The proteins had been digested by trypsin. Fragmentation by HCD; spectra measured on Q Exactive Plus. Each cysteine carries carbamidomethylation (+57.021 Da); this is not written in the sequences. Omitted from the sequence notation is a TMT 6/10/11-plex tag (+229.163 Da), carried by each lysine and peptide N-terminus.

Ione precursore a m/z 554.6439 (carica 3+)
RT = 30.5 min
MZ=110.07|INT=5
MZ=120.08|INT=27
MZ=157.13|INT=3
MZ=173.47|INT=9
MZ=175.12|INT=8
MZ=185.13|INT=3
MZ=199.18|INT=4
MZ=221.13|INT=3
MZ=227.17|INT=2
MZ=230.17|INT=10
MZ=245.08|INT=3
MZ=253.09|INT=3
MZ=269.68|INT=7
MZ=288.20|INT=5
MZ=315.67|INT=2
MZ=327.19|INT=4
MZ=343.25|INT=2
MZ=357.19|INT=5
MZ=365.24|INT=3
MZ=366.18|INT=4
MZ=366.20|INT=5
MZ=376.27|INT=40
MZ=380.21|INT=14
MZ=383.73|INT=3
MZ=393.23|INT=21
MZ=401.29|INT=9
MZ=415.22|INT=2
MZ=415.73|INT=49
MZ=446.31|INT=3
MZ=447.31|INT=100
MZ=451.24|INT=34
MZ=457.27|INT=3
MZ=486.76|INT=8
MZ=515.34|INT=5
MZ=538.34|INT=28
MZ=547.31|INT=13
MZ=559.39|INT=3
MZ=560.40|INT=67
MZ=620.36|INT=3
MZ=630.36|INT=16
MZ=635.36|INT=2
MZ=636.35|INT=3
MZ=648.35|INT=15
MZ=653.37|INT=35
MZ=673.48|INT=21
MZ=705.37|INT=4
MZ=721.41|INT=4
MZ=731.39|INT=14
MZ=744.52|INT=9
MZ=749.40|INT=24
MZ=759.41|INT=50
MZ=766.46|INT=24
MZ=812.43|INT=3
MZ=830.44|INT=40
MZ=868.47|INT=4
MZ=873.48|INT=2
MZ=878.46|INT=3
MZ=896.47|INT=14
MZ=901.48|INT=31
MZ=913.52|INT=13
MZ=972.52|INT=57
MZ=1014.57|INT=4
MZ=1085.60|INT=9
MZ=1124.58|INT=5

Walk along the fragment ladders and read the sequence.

The precursor at m/z 554.6439 with charge 3+ has a neutral mass of 1660.910 Da.

y ladder, starting at 19.018 for water plus a proton, read from the C-terminus:
y1 175.12: +156.10 = R
y2 288.20: +113.08 = L/I
y3 401.29: +113.09 = L/I
y4 538.34: +137.05 = H
y5 653.37: +115.03 = D
y6 766.46: +113.09 = L/I
y7 913.52: +147.06 = F
y8 1014.57: +101.05 = T
MH+ - last y ion: 647.35 = a gap (residues unknown)

Here is the b series, read from the N-terminus and starting from a proton (1.007):
b1 393.23: +392.22 = Y with the terminal +229.16
b3 547.31: +154.08 = possibly G + P (order not shown)
b4 648.35: +101.04 = T
b5 749.40: +101.05 = T
b6 896.47: +147.07 = F
b8 1124.58: +228.11 = possibly D + L/I, or E + V, or M + P (order not shown)

Partial sequence: Y(154.08 Da)TTFLDHLLR. Leu and Ile weigh the same, so both are written L.

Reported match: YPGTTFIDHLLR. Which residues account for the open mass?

PG accounts for the 154.08 gap (calc. 154.074).
Peptide mass: 1660.914 Da (calculated).

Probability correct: 99%
Identified fragments: H immonium = 110.07, F immonium = 120.08, y1+ = 175.12, tag ion = 230.17, y4++ = 269.68, y2+ = 288.20, y5++ = 327.19, a1+ = 365.24, internal-IDH = 366.18, y6++ = 383.73, b1+ = 393.23, y3+ = 401.29, y7++ = 457.27, y4+ = 538.34, b3+ = 547.31, a4+ = 620.36, y11++ = 635.36, y5-NH3+ = 636.35, b4+ = 648.35, y5+ = 653.37, a5+ = 721.41, b5-H2O+ = 731.39, b5+ = 749.40, y6+ = 766.46, a6+ = 868.47, b6-H2O+ = 878.46, b6+ = 896.47, y7+ = 913.52, y8+ = 1014.57, b8+ = 1124.58